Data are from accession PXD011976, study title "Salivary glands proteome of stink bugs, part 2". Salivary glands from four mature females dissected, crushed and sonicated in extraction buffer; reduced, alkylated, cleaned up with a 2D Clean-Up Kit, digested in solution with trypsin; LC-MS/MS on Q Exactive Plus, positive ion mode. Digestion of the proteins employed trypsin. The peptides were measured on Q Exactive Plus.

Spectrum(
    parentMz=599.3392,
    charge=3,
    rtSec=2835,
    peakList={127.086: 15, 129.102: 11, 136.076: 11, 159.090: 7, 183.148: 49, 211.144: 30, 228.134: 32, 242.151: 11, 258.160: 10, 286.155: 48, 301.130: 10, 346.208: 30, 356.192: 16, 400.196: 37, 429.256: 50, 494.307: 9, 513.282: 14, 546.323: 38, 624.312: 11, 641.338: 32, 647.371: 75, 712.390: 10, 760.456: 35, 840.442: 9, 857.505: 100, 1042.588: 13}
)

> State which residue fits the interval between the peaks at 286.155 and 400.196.
Between the peaks lies a gap of 114.041, matching asparagine (N), for which the residue mass is 114.043.

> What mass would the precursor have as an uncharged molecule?
1794.996 Da, found by subtracting 1.00728 from the m/z and multiplying the difference by 3.

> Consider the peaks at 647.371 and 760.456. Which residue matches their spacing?
Taking the difference yields 113.085, in agreement with leucine or isoleucine (L/I), residue mass 113.084.

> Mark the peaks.
- 346.208: y_3 +AQK
- 546.323: y_5 +SI
- 647.371: y_6 +T
- 760.456: y_7 +I
- 857.505: y_8 +P
- 429.256: y_8 2+
- 1042.588: y_10 +NA
- 286.155: b_2 +VW
- 400.196: b_3 +N
- 513.282: b_4 +I
- 641.338: b_5 +Q
- 129.102: y_1-H2O
- 624.312: b_5-NH3
- 258.160: a_2
- 183.148: int PI-CO
- 211.144: int PI
- 228.134: int NI
- 242.151: int IQ
- 301.130: int WN
- 356.192: int NIQ
- 159.090: imm W

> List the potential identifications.
VWNIQLNAPITSIAQK, probability 99%

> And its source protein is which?
ER membrane protein complex subunit 1 (NEZAVI_LOCUS15566, A0A9P0MXK6), residues 600 to 615.

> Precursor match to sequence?
-1.9 ppm, based on a calculated m/z of 599.3403.

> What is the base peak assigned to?
Identity of m/z 857.505: y_8 - the last 8 residues (PITSIAQK), charge 1+.

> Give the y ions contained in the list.
y3, y5, y6, y7, y8 and y10.